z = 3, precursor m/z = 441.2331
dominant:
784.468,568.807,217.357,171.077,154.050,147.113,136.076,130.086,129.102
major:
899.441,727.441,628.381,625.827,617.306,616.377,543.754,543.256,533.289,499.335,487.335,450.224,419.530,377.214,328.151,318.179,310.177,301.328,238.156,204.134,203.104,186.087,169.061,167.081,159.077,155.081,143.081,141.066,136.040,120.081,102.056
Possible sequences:
* ANAARGQLETYK	strong
Mods: none
Molecular formula: C56H92N18O19
Matched intensity: 35%
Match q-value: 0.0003
Taxon: Mus musculus
Neutral mass: 1320.677 Da
Peak annotations: 147.113: y(1), 310.177: y(2), 533.289: y(9)++, 568.807: y(10)++, 625.827: y(11)++, 186.087: b(2), 129.102: y(1)-H2O, 130.086: y(1)-NH3, 169.061: b(2)-NH3, 102.056: imm(E), 136.076: imm(Y)

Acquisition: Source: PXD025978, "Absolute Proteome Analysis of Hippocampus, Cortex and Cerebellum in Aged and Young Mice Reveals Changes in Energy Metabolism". The sample material stems from Mus musculus. The protease here was trypsin. Instrument: Q Exactive HF; fragmentation: HCD.